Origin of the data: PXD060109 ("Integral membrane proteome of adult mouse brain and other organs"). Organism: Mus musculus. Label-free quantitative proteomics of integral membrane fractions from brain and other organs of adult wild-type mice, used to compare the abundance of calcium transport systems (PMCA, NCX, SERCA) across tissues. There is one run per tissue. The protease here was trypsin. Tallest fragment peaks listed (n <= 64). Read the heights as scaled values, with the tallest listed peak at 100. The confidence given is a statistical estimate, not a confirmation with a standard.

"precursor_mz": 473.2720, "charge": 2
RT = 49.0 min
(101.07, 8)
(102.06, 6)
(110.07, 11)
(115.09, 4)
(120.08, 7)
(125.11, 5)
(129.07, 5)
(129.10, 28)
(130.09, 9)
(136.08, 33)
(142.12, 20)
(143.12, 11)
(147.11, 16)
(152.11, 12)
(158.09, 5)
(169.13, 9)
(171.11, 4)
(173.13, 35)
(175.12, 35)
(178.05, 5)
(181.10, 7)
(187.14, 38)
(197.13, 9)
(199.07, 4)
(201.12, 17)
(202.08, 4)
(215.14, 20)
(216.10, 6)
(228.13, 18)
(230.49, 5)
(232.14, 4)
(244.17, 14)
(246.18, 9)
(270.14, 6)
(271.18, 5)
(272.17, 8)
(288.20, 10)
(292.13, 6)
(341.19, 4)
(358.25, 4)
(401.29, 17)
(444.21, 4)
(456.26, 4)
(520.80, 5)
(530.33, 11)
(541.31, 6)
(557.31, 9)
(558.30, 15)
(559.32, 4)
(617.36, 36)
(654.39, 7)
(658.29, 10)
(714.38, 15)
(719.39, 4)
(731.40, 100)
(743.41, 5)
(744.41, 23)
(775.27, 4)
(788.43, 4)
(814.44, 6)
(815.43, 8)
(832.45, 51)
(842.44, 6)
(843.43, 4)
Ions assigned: y1+ +R at 175.12, y2+ +I at 288.20, y3+ +I at 401.29, y4+ +E at 530.33, y5+ +S at 617.36, y6+ +N at 731.40, y7+ +T at 832.45, b2+ +LT at 215.14, y1-NH3+ at 158.09, y2-NH3+ at 271.18, y6-NH3+ at 714.38, y7-H2O+ at 814.44, y7-NH3+ at 815.43, b2-H2O+ at 197.13, a2+ at 187.14, int. NS at 202.08, int. TN at 216.10, int. NSEI at 444.21, immonium E at 102.06
Proposed sequence: LTNSEIIR
ID confidence: secure, 99%
Theoretical neutral mass: 944.5291 Da; Backbone bonds with an ion: 7 of 7; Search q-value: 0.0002; Neutral mass: 944.529 Da; Order taken from the database: none